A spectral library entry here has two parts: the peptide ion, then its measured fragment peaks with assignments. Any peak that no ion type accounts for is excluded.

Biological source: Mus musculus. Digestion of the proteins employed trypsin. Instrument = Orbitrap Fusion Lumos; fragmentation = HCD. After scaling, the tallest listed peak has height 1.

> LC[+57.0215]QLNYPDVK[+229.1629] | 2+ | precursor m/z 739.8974
[
133.043 <0.03> <immonium C(cam)>
136.076 <0.03> <immonium Y>
213.087 <0.03> <internal PD>
214.155 <0.03> <internal QL-28>
228.134 <0.04> <internal LN>
230.170 <0.16> <intact tag>
242.150 <0.04> <internal QL>
246.127 <0.04> <a2>
250.119 <0.03> <internal NY-28>
274.122 <0.19> <b2>
278.114 <0.03> <internal NY>
289.097 <0.16> <internal C[+57.0215]Q>
356.193 <0.03> <internal QLN>
376.276 <0.28> <y1>
385.154 <0.02> <b3-17>
391.198 <0.04> <internal LNY>
402.181 <0.17> <b3>
475.344 <0.51> <y2>
515.265 <0.03> <b4>
516.223 <0.02> <internal C[+57.0215]QLN>
590.371 <0.10> <y3>
687.424 <1.00> <y4>
850.487 <0.20> <y5>
947.503 <0.04> <y6-17>
964.530 <0.15> <y6>
1077.614 <0.07> <y7>
]
ID confidence: very high

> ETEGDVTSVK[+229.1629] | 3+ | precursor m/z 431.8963
[
159.113 <0.12> <internal SV-28>
169.061 <0.04> <internal EG-18>
187.071 <0.05> <internal EG>
187.108 <0.04> <internal SV>
201.123 <0.02> <internal VT>
203.103 <0.06> <a2>
213.087 <0.12> <b2-18>
230.170 <0.16> <intact tag>
231.097 <0.07> <b2>
284.088 <0.13> <internal EGD-18>
302.098 <0.09> <internal EGD>
342.130 <0.05> <b3-18>
359.250 <0.03> <y1-17>
373.172 <0.02> <internal GDVT>
376.276 <1.00> <y1>
399.151 <0.03> <b4-18>
403.146 <0.04> <internal TEGD>
475.344 <0.30> <y2>
514.178 <0.06> <b5-18>
532.189 <0.03> <b5>
544.366 <0.03> <y3-18>
562.376 <0.36> <y3>
663.424 <0.06> <y4>
]
ID confidence: very high

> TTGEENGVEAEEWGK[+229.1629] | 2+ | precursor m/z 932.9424
[
159.076 <0.12> <internal TG>
185.092 <0.10> <b2-18>
187.071 <0.16> <internal GE>
203.102 <0.10> <b2>
230.170 <0.37> <intact tag>
242.113 <0.16> <b3-18>
259.092 <0.10> <internal EE>
271.140 <0.08> <internal NGV>
288.119 <0.08> <internal TGE>
316.114 <0.10> <internal GEE>
371.156 <0.06> <b4-18>
376.275 <0.35> <y1>
433.297 <0.84> <y2>
619.376 <0.78> <y3>
730.406 <0.08> <y4-18>
748.418 <0.63> <y4>
859.451 <0.14> <y5-18>
877.461 <0.50> <y5>
948.498 <0.71> <y6>
1059.529 <0.30> <y7-18>
1077.540 <1.00> <y7>
1176.608 <0.19> <y8>
1233.629 <0.37> <y9>
1347.671 <0.22> <y10>
1476.716 <0.07> <y11>
]
ID confidence: very high

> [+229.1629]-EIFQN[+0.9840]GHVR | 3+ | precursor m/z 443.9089
[
120.081 <0.84> <immonium F>
158.092 <0.03> <y1-17>
167.093 <0.04> <internal GH-28>
175.119 <0.21> <y1>
195.088 <0.11> <internal GH>
206.127 <0.07> <y3^2+>
230.170 <0.19> <intact tag>
234.637 <0.04> <y4^2+>
257.161 <0.04> <y2-17>
274.187 <0.19> <y2>
294.156 <0.05> <internal GHV>
310.114 <0.10> <internal N[+0.9840]GH>
331.218 <0.21> <a1>
347.667 <0.03> <y6-17^2+>
359.213 <1.00> <b1>
411.246 <0.08> <y3>
451.241 <0.05> <y4-17>
468.267 <0.41> <y4>
472.297 <0.80> <b2>
566.267 <0.03> <y5-17>
583.294 <0.24> <y5>
591.370 <0.09> <a3>
619.364 <0.22> <b3>
694.326 <0.20> <y6-17>
711.352 <0.08> <y6>
862.449 <0.03> <b5>
]
ID confidence: very high

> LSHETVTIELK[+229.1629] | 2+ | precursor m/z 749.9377
[
225.098 <0.20> <internal SH>
230.170 <0.34> <intact tag>
239.114 <0.12> <internal HE-28>
249.098 <0.11> <internal HE-18>
267.109 <0.34> <internal HE>
320.172 <0.28> <b3-18>
338.182 <0.37> <b3>
350.146 <0.10> <internal HET-18>
354.141 <0.16> <internal SHE>
368.156 <0.10> <internal HET>
376.276 <0.66> <y1>
439.230 <0.11> <a4>
449.214 <0.07> <b4-18>
455.189 <0.06> <internal SHET>
467.225 <0.26> <b4>
489.360 <0.52> <y2>
550.262 <0.25> <b5-18>
568.273 <0.15> <b5>
600.391 <0.07> <y3-18>
618.402 <0.63> <y3>
649.330 <0.08> <b6-18>
731.486 <0.40> <y4>
832.534 <1.00> <y5>
931.602 <0.41> <y6>
1014.639 <0.10> <y7-18>
1032.650 <0.64> <y7>
1143.680 <0.11> <y8-18>
1161.692 <0.33> <y8>
]
ID confidence: very high